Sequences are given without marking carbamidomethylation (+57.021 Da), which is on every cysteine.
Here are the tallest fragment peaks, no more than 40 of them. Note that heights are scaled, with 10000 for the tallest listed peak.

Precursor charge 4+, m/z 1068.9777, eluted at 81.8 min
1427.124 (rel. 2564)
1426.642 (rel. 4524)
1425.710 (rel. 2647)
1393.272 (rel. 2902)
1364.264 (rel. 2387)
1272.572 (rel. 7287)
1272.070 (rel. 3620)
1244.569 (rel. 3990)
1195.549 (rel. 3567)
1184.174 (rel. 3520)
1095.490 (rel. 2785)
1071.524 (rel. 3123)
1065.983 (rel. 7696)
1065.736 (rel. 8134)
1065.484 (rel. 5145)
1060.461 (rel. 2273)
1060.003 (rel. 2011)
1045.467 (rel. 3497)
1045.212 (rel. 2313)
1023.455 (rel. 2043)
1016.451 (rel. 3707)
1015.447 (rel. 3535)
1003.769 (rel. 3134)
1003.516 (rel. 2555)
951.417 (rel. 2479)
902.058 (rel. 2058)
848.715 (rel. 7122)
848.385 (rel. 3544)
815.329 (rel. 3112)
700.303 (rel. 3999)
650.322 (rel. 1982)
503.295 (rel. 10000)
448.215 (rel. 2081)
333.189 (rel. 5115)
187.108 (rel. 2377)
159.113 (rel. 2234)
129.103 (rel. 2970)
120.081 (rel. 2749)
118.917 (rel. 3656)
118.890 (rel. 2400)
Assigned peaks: F immonium 120.081, a2 159.113, b2 187.108, y3 333.189, y4 448.215, y6 700.303, y7 815.329, y9 1015.447, y9 iso1 1016.451
Putative peptide: VSDDEFNNYKLVFCPQQAEDDKCGDIGISIDHDDGTR (prob. 60%); else something else (prob. 40%)
Observed mass: 4271.882 Da

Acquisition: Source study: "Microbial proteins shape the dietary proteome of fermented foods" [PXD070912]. The sample: material: tempeh; extract: SDS lysate, S-Trap tryptic peptides. Proteins were subjected to digestion with trypsin. Spectra from Orbitrap Exploris 480, fragmentation method HCD.